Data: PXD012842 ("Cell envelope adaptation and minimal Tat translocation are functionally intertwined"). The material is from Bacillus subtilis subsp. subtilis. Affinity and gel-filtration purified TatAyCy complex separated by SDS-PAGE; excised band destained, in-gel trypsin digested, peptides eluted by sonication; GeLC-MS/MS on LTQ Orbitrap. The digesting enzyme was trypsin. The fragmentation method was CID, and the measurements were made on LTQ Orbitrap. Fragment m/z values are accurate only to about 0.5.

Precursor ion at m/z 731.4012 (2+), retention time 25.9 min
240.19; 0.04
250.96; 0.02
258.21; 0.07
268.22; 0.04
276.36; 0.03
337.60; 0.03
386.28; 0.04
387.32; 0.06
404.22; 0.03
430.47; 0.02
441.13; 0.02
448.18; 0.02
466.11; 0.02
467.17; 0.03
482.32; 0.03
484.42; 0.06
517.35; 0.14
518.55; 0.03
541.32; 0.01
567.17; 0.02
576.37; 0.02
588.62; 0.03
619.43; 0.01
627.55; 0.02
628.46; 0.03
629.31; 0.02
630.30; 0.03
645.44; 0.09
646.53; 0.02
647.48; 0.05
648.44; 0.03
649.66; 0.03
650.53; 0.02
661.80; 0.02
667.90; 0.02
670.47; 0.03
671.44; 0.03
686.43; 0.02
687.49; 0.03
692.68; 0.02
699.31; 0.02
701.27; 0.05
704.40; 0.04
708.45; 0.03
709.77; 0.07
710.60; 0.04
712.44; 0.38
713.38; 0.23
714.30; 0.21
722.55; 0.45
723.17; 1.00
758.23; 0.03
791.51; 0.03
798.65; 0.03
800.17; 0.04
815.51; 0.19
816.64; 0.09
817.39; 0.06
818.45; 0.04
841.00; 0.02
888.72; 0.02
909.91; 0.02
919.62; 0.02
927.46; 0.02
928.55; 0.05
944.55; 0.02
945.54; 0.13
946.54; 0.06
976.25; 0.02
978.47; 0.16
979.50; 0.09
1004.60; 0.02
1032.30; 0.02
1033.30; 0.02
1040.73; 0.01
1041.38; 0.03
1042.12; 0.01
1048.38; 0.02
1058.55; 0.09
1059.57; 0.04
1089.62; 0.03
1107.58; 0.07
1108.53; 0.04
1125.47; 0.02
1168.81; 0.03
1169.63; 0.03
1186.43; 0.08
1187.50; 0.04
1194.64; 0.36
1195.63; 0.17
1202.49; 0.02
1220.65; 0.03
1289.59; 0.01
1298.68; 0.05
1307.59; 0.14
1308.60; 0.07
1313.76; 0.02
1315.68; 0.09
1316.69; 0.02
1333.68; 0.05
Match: [Delta:H(2)C(2)]-KLSEYGLQLQEK
P(correct): 85%
Close rivals: none close
Calculated mass: 1460.7875 Da
Error: +0.2 ppm
Protein match: Small ribosomal subunit protein uS4 (rpsD, P21466)
Species: Bacillus subtilis
Order not shown by the fragments: Q10-E11
Marked peaks:
240.19 a2
258.21 y2-18
268.22 b2
386.28 y3-18
404.22 y3
467.17 b4-17
484.42 b4
517.35 y4
518.55 y4 13C
630.30 b5-17
645.44 y5
646.53 y5 13C
647.48 b5
648.44 b5 13C
686.43 b6-18
704.40 b6
722.55 prec-18^2+
815.51 y7
816.64 y7 13C
927.46 b8-18
928.55 b8-17
945.54 b8
946.54 b8 13C
978.47 y8
979.50 y8 13C
1058.55 b9
1059.57 b9 13C
1089.62 y9-18
1107.58 y9
1108.53 y9 13C
1169.63 b10-17
1194.64 y10
1195.63 y10 13C
1298.68 b11-17
1307.59 y11
1308.60 y11 13C
1315.68 b11
1316.69 b11 13C